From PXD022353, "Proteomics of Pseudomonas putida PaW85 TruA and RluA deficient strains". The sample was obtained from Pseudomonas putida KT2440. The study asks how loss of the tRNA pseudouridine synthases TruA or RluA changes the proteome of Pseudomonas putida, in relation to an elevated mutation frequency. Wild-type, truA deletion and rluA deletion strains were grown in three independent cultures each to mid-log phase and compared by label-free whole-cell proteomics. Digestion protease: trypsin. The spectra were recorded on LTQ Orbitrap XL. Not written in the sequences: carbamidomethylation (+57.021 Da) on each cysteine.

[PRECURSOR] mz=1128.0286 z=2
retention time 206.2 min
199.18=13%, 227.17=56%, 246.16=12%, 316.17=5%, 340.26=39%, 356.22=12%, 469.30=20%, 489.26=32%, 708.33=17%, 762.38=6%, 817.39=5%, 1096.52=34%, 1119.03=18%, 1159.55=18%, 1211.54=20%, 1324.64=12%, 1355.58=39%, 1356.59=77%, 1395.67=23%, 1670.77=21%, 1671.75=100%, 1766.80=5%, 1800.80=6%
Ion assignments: {"y4": 489.26, "y8": 817.39, "y11 +AAH": 1096.52, "y12 +D": 1211.54, "y13 +L": 1324.64, "y14 +A": 1395.67, "y15 2+ +K": 762.38, "b11": 1159.55, "b18": 1766.80, "p-H2O 2+": 1119.03}
Potential peptides:
- STAEDIDKALDAAHAAADAWGR, 90%
PTMs: none; Error: -8.3 ppm; Intensity explained: 29%; Bonds covered: 7 of 21; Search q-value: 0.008; Taxon: Pseudomonas putida; Observed mass: 2254.043 Da; Order not fixed by the main ion series: S1-D7, A12-H14, A15-D18, A19-R22